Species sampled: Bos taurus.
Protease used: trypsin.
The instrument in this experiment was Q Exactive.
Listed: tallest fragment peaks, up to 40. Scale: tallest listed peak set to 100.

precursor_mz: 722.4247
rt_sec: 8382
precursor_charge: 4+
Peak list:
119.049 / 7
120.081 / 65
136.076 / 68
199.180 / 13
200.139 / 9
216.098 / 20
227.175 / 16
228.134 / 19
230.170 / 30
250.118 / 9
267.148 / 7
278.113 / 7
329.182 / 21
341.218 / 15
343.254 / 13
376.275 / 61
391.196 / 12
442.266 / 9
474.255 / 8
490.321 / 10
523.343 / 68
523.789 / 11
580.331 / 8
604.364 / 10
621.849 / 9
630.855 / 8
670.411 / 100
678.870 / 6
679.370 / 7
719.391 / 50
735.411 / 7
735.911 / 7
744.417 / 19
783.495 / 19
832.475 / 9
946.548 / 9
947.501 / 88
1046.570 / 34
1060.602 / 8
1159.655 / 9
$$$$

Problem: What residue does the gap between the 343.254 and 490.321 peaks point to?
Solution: The residue mass of phenylalanine (F) is 147.068, which matches the gap of 147.067.

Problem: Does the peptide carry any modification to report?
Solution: Yes. Present: a TMT 6/10/11-plex tag on the N-terminus and a TMT 6/10/11-plex tag on K20.

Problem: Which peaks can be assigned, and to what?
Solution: 670.411: y3+; 947.501: b6+; 523.343: y2+; 136.076: Imm-Y; 120.081: Imm-F; 376.275: y1+; 719.391: b4+; 1046.570: b7+; 230.170: tag ion; 329.182: LTN internal; 216.098: TN internal; 228.134: NL internal; 783.495: y4+; 227.175: LI internal; 341.218: NLI internal; 199.180: LI-CO internal; 343.254: b1+; 391.196: LNY internal; 604.364: b3+; 490.321: b2+; 1159.655: b8+; 442.266: LTNL internal; 250.118: NY-CO internal; 832.475: b5+; 200.139: NL-CO internal; 1060.602: y6+; 278.113: NY internal

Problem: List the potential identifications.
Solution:
- [+229.1629]-LFNDLDVLTNLILLNYIFFK[+229.1629] - very high, 99%

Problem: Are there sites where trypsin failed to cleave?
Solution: None present.

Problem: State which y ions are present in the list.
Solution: y1, y2, y3, y4 and y6.

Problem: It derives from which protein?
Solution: Serpin A3-7 (SERPINA3-7, A2I7N3), residues 192 to 211.

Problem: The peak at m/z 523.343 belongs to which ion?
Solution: Assignment for m/z 523.343: y2+, i.e. the last 2 residues (FK), charge 1+.